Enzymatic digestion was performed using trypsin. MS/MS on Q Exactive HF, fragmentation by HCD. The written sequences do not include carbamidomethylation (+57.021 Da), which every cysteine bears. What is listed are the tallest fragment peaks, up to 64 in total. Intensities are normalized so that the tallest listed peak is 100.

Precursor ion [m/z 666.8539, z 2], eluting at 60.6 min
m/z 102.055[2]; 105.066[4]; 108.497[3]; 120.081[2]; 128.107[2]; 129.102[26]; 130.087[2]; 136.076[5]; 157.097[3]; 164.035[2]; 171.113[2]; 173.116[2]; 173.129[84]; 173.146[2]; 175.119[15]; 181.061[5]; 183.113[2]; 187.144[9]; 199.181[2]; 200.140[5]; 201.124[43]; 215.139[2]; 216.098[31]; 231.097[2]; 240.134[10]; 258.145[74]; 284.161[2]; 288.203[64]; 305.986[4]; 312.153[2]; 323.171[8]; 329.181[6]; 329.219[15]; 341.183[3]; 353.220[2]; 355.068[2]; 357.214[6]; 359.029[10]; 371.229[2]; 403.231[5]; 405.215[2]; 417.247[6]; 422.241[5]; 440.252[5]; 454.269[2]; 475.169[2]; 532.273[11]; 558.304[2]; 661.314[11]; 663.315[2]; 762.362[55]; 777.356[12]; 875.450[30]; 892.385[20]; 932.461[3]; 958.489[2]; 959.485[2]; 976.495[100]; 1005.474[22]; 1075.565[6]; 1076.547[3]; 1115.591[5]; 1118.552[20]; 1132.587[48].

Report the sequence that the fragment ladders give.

In neutral form, the 2+ precursor at m/z 666.8539 has a mass of 1331.693 Da.

From a start of water plus a proton (19.018), the y ions read from the C-terminal end:
y1 175.119: +156.101 = R
y2 288.203: +113.084 = L/I
y3 403.231: +115.028 = D
y4 532.273: +129.042 = E
y5 661.314: +129.041 = E
y6 762.362: +101.048 = T
y7 875.450: +113.088 = L/I
y8 976.495: +101.045 = T
y9 1075.565: +99.070 = V
y10 1132.587: +57.022 = G
Gap from the last y ion to MH+: 200.11 = possibly L/I + S, or T + V (order not shown)

b series, N-terminal end first, starting from the mass of a proton (1.007):
b2 201.124: +200.117 = possibly L/I + S, or T + V (order not shown)
b3 258.145: +57.021 = G
b4 357.214: +99.069 = V

What the steps support is <gap 200.117>GVTLTEEDLR; they leave the rest open. L stands for leucine or isoleucine, which have the same mass.

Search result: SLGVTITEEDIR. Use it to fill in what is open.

200.117: SL, 200.116 by calculation
Total: 1331.693 Da calculated, 1331.693 Da from the precursor.

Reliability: confident, 99%
Peak identities:
976.495 → y8
173.129 → a2
258.145 → b3
288.203 → y2
762.362 → y6
1132.587 → y10
201.124 → b2
875.450 → y7
129.102 → internal GV-28
329.219 → a4
175.119 → y1
532.273 → y4
661.314 → y5
240.134 → b3-18
187.144 → internal TI-28
1075.565 → y9
357.214 → b4
403.231 → y3
440.252 → b5-18
157.097 → internal GV
959.485 → y8-18 13C
215.139 → internal TI
958.489 → y8-18
475.169 → internal TEED
171.113 → internal LG
183.113 → b2-18
102.055 → E immonium
231.097 → internal TE
371.229 → internal LGVT
Likely interfering peptide: SQLLDNMDLER (2+), giving b2 216.098, b3 329.181, y3 417.247, y5 663.315, y6 777.356, y7 892.385, y8 1005.474, y9 1118.552